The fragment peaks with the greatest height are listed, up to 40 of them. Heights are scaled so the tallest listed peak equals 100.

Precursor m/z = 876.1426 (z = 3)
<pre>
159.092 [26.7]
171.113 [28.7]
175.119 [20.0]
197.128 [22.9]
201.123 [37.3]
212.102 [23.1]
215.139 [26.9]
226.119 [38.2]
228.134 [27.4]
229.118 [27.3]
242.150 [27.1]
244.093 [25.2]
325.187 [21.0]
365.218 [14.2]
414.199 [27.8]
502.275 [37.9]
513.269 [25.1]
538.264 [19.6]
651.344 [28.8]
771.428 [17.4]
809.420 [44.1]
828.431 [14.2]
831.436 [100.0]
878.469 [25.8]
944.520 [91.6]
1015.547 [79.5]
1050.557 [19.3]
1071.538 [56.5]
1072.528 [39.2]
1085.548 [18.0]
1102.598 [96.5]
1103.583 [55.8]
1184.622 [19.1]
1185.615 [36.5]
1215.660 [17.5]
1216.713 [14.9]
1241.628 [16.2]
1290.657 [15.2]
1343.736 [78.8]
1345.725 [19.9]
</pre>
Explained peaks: 365.218 y3 +AFK, 502.275 y4 +H, 831.436 y7 +SEL, 944.520 y8 +L, 1015.547 y9 +A, 1102.598 y10 +S, 1215.660 y11 +L, 1343.736 y13 +GA, 171.113 b2 +AV, 228.134 b3 +G, 414.199 b5 +DA, 513.269 b6 +V, 1071.538 b11, 1184.622 b12 +L, 1085.548 y10-NH3, 201.123 int. LS, 229.118 int. ID, 242.150 int. GAL, 244.093 int. GDA
Best hit: AVGDAVSKIDDLVGALSALSELHAFK
Confidence in the match: very high, 99%
PTMs: none; Monoisotopic mass: 2625.4014 Da; Bonds covered: 14 of 25; Specificity: one end was not made by the enzyme; Residues whose order the peaks leave open: A1-V2, D4-A5, S7-D11, G14-A15, S20-L22, A24-K26

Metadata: The sample: organism: Carassius carassius. Proteins were subjected to digestion with trypsin. The mass spectrometer was Q Exactive.